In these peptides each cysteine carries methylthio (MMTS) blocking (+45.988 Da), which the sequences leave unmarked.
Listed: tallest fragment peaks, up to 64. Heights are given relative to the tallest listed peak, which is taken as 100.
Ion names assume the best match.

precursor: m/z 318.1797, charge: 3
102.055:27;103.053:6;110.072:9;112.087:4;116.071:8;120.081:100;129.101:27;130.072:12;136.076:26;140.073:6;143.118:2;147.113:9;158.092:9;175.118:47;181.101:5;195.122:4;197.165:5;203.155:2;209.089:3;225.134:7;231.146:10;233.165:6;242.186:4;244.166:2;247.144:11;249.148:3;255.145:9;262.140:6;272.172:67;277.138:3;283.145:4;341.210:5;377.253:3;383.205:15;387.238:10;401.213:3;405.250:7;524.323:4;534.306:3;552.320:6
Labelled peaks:
175.118,y1+ +R
272.172,y2+ +P
401.213,y3+ +E
242.186,b2+ +KL
405.250,b3+ +Y
552.320,b4+ +F
158.092,y1-NH3+
255.145,y2-NH3+
383.205,y3-H2O+
387.238,b3-H2O+
534.306,b4-H2O+
377.253,a3+
524.323,a4+
102.055,E immonium
112.087,R-NH3 immonium
120.081,F immonium
136.076,Y immonium
Possible sequences:
1. KLYFEPR (98%)
Modified residues: none | Calculated mass: 951.5178 Da | Error: -0.6 ppm | Explained intensity: 69% | Bond coverage: 5 of 6 | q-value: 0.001

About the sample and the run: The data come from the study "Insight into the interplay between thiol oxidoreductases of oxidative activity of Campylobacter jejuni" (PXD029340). Source species: Campylobacter jejuni subsp. jejuni 81116. Digest: trypsin. Which instrument? Q Exactive.